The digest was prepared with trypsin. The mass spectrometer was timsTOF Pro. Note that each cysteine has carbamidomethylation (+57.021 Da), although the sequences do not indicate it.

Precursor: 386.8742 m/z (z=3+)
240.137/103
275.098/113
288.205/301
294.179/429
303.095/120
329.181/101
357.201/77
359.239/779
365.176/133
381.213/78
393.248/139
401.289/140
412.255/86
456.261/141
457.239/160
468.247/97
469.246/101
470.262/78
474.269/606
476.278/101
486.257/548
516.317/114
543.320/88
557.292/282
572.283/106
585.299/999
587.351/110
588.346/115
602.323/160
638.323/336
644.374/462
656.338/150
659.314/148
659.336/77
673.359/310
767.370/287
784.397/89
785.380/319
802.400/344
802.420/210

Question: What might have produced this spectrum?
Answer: DIKEAQDALR
Match confidence: almost certain, 99%

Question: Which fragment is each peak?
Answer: y2 = 288.205 | y3 = 359.239 | y4 = 474.269 | y5 = 602.323 | y6 = 673.359 | y7 = 802.400 | b4 = 486.257 | b5 = 557.292 | y4-H2O = 456.261 | y4-NH3 = 457.239 | y5-NH3 = 585.299 | y6-NH3 = 656.338 | y7-H2O = 784.397 | y7-NH3 = 785.380 | b4-H2O = 468.247 | internal KEA = 329.181

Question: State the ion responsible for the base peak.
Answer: m/z 585.299 is assigned as y5-NH3, that is, the last 5 residues (QDALR), charge 1+ after loss of ammonia.